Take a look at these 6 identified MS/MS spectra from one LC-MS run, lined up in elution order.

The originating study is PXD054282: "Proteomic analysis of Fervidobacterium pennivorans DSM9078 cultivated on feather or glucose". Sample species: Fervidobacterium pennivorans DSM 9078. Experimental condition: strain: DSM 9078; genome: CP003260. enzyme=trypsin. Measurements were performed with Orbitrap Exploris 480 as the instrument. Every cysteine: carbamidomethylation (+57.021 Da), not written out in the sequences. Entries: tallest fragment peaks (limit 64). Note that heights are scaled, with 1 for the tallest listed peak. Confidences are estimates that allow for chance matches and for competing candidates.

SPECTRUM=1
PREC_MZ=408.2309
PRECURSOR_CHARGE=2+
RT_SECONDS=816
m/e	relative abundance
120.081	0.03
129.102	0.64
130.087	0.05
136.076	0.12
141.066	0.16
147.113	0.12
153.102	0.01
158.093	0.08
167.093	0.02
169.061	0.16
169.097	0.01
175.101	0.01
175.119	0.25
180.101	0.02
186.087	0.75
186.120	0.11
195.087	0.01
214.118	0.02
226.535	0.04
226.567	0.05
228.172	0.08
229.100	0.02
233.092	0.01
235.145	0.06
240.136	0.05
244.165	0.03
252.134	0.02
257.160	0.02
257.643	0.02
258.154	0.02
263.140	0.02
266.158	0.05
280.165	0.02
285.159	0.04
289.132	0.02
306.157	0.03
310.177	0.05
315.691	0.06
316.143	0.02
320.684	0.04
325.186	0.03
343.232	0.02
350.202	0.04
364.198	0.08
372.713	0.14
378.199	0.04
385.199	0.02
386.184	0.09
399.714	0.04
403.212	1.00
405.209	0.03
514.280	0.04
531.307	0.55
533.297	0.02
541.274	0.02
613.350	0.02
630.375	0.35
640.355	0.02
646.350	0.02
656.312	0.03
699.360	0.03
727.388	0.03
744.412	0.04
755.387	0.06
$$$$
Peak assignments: 175.119 (y1 +R), 306.157 (y2 +M), 403.212 (y3 +P), 531.307 (y4 +K), 266.158 (y4^2), 630.375 (y5 +V), 315.691 (y5^2), 744.412 (y6 +N), 372.713 (y6^2), 186.087 (b2 +AN), 285.159 (b3 +V), 289.132 (y2-NH3), 385.199 (y3-H2O), 386.184 (y3-NH3), 514.280 (y4-NH3), 257.643 (y4-NH3^2), 613.350 (y5-NH3), 727.388 (y6-NH3), 364.198 (y6-NH3^2), 169.061 (b2-NH3), 158.093 (a2), 257.160 (a3), 399.714 (parent-NH3^2), 214.118 (int(NV)), 228.172 (int(VK)), 229.100 (int(PM))
Interpretation: ANVKPMR
Confidence: 99%
Modifications: none | Chemical formula: C34H62N12O9S | Precursor neutral mass: 814.447 Da | Order taken from the database: none

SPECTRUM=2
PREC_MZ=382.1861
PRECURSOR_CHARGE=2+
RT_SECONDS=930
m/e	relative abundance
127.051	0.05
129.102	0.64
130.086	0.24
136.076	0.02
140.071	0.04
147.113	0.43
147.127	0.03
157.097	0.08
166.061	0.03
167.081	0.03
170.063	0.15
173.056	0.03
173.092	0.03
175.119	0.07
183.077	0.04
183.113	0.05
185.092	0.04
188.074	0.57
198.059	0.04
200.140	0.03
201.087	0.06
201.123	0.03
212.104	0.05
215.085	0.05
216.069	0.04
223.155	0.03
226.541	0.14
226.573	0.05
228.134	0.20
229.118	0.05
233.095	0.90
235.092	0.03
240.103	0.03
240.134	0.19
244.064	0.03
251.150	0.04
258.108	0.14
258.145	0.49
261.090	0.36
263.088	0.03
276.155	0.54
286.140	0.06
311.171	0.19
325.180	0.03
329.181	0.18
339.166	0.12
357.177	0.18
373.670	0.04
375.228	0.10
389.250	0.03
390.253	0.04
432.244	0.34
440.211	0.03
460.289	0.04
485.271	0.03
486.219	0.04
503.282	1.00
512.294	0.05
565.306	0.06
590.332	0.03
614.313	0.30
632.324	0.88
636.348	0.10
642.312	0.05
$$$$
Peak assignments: 147.113 (y1 +K), 276.155 (y2 +E), 432.244 (y4 +GV), 503.282 (y5 +A), 632.324 (y6 +E), 261.090 (b2 +ME), 129.102 (y1-H2O), 130.086 (y1-NH3), 258.145 (y2-H2O), 485.271 (y5-H2O), 614.313 (y6-H2O), 233.095 (a2), 373.670 (parent-NH3^2), 157.097 (int(GV)), 173.092 (int(EA-CO)), 183.077 (int(EA-H2O)), 201.087 (int(EA)), 201.123 (int(VE-CO)), 228.134 (int(AGV)), 229.118 (int(VE)), 258.108 (int(EAG)), 286.140 (int(GVE)), 357.177 (int(EAGV))
Interpretation: MEAGVEK
Confidence: 99%
Modifications: none | Chemical formula: C31H54N8O12S | Precursor neutral mass: 762.358 Da | Order taken from the database: G4-V5

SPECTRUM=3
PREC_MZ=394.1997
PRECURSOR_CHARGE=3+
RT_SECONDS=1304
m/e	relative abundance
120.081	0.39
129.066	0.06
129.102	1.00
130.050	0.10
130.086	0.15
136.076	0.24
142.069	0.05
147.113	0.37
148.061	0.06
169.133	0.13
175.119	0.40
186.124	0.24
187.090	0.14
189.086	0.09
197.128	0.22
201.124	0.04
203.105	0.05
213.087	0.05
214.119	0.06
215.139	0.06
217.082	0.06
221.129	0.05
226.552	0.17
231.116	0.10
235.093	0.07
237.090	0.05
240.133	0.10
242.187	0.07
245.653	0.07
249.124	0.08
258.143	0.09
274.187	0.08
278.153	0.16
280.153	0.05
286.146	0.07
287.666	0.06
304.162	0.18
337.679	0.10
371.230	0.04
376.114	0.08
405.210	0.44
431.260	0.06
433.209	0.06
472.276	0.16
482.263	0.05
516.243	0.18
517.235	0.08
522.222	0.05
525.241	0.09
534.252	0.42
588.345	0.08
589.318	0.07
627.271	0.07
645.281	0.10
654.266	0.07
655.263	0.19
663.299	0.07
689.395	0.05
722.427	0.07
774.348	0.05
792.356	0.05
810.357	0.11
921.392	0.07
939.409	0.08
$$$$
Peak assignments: 175.119 (y1 +R), 304.162 (y2 +E), 405.210 (y3 +T), 534.252 (y4 +E), 663.299 (y5 +E), 810.357 (y6 +F), 939.409 (y7 +E), 242.187 (b2 +LK), 371.230 (b3 +E), 516.243 (y4-H2O), 645.281 (y5-H2O), 792.356 (y6-H2O), 921.392 (y7-H2O), 120.081 (immonium F)
Interpretation: LKEFEETER
Confidence: 99%
Modifications: none | Chemical formula: C51H81N13O19 | Precursor neutral mass: 1179.577 Da | Order taken from the database: L1-K2

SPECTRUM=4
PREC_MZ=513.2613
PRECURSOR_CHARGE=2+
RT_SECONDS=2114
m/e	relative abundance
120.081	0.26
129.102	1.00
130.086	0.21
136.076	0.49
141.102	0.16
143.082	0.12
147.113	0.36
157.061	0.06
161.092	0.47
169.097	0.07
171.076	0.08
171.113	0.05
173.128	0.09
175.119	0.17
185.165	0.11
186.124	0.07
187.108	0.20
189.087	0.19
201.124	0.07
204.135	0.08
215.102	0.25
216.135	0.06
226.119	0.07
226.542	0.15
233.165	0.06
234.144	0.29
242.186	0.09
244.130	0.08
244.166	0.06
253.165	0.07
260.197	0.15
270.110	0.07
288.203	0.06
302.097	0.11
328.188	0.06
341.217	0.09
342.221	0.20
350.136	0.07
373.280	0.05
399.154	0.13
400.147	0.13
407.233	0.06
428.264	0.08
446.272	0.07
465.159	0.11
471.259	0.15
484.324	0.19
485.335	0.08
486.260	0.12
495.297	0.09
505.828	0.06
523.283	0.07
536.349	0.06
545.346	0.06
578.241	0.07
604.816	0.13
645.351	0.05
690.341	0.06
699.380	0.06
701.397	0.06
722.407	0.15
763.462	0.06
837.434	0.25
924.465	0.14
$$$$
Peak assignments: 147.113 (y1 +K), 260.197 (y2 +I), 373.280 (y3 +I), 536.349 (y4 +Y), 722.407 (y6 +GE), 837.434 (y7 +D), 924.465 (y8 +S), 189.087 (b2 +TS), 129.102 (y1-H2O), 130.086 (y1-NH3), 242.186 (y2-H2O), 171.076 (b2-H2O), 161.092 (a2), 302.097 (int(DGE)), 350.136 (int(GEY)), 465.159 (int(DGEY)), 136.076 (immonium Y)
Interpretation: TSDGEYIIK
Confidence: 99%
Modifications: none | Chemical formula: C45H72N10O17 | Precursor neutral mass: 1024.508 Da | Order taken from the database: G4-E5

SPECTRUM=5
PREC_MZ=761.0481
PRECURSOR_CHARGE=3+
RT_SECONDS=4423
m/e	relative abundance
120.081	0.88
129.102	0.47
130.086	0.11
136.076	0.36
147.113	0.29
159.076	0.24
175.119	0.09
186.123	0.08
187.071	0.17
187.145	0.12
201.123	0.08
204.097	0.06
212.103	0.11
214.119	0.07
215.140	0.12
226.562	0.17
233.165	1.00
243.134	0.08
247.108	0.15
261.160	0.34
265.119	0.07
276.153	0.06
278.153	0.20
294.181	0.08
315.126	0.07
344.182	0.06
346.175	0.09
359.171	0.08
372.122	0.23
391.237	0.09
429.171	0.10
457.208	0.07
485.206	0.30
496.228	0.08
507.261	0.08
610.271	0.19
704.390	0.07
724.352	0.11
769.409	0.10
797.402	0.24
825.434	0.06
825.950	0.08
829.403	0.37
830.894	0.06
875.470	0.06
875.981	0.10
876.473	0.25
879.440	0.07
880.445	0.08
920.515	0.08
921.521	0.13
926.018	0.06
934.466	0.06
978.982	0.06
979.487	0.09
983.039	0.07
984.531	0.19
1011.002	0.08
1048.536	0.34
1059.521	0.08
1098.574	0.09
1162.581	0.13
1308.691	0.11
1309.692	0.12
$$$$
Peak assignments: 147.113 (y1 +K), 276.153 (y2 +E), 724.352 (y6), 880.445 (y8 +GV), 1048.536 (y10 +PA), 1162.581 (y11 +N), 829.403 (y15^2), 1011.002 (y18^2 +YTV), 261.160 (b2 +FI), 129.102 (y1-H2O), 130.086 (y1-NH3), 984.531 (y10-CH4SO), 1098.574 (y11-CH4SO), 797.402 (y15-CH4SO^2), 507.261 (b4-H2O), 233.165 (a2), 201.123 (int(TV)), 212.103 (int(PN)), 215.140 (int(LE-CO)), 243.134 (int(LE)), 247.108 (int(YT-H2O)), 265.119 (int(YT)), 359.171 (int(PNF)), 496.228 (int(PNFH)), 610.271 (int(PNFHN)), 120.081 (immonium F), 136.076 (immonium Y)
Interpretation: FIYTVPNFHNPAGVTM[Oxidation]SLEK
Confidence: 90%
Modifications: oxidation on M16 | Chemical formula: C105H157N25O30S | Precursor neutral mass: 2280.122 Da | Order taken from the database: F1-I2, Y3-V5, P6-H9, P11-A12, G13-V14, T15-L18

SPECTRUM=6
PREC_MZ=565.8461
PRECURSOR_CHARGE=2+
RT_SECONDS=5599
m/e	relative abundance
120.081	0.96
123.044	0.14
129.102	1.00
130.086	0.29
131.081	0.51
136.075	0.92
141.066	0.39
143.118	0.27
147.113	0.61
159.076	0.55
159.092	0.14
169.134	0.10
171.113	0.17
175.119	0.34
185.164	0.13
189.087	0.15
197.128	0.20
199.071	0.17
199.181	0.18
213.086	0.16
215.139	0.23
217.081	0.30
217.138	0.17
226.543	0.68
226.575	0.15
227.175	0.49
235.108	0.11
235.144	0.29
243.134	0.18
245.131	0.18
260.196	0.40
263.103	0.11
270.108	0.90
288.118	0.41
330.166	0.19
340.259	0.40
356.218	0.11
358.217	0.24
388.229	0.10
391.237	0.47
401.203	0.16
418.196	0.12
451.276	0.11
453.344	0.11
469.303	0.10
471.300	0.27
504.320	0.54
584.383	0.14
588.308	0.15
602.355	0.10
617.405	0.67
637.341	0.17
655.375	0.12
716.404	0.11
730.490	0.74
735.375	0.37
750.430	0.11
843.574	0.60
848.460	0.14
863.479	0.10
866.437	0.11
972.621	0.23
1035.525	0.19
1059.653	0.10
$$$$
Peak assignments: 147.113 (y1 +K), 260.196 (y2 +I), 391.237 (y3 +M), 504.320 (y4 +L), 617.405 (y5 +L), 730.490 (y6 +L), 843.574 (y7 +L), 972.621 (y8 +E), 1059.653 (y9 +S), 159.076 (b2 +AS), 288.118 (b3 +E), 401.203 (b4 +L), 129.102 (y1-H2O), 130.086 (y1-NH3), 141.066 (b2-H2O), 270.108 (b3-H2O), 131.081 (a2), 330.166 (int(SEL)), 340.259 (int(LLL)), 356.218 (int(ELL)), 358.217 (int(LLM)), 453.344 (int(LLLL)), 469.303 (int(ELLL)), 471.300 (int(LLLM))
Interpretation: ASELLLLMIK
Confidence: 99%
Modifications: none | Chemical formula: C52H95N11O14S | Precursor neutral mass: 1129.678 Da | Order taken from the database: none